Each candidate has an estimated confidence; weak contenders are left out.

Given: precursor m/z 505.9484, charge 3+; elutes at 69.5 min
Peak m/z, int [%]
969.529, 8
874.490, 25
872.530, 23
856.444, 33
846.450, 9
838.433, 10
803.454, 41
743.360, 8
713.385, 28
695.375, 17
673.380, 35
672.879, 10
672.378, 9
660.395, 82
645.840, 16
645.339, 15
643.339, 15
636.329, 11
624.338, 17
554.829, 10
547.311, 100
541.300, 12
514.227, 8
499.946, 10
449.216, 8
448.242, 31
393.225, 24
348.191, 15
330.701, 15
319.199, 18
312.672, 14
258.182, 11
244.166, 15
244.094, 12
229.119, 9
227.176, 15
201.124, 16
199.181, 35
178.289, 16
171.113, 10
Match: LIDQATAE[+14.0157]IVETAK
Reliability: 0.90
Next best: none
Modified residues: methylation on E8 | Molecular formula: C66H114N16O24 | Calculated monoisotopic mass: 1514.8192 Da | Precursor mass error: +2.8 ppm | Explained intensity: 73% | Cleavages seen: 8 of 13 | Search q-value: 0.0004 | Protein match: Small ribosomal subunit protein uS10 (rpsJ, P0A7R7) | Protein positions: 17-30 | Order not shown by the fragments: D3-A5, T12-K14
What each peak is: 547.31 y5+ | 660.40 y6+ | 803.45 y7+ | 199.18 a2+ | 856.44 b8+ | 448.24 y4+ | 713.39 b7+ | 874.49 y8+ | 393.23 y7-H2O++ | 319.20 y3+ | 624.34 b6-H2O+ | 695.38 b7-H2O+ | 645.84 y12++ iso1 | 201.12 y2-NH3+ | 227.18 b2+ | 330.70 y6++ | 645.34 y12++ | 244.09 int. DQ | 541.30 b5+ | 636.33 y12-H2O++ | 499.95 parent-H2O+++ | 838.43 b8-H2O+ | 229.12 int. ID | 969.53 b9+

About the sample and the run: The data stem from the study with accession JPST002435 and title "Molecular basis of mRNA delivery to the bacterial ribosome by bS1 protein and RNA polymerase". Species of origin: Escherichia coli. Peptides were produced with trypsin as the protease. The mass spectrometer used was Orbitrap Fusion Lumos, with HCD as the fragmentation method.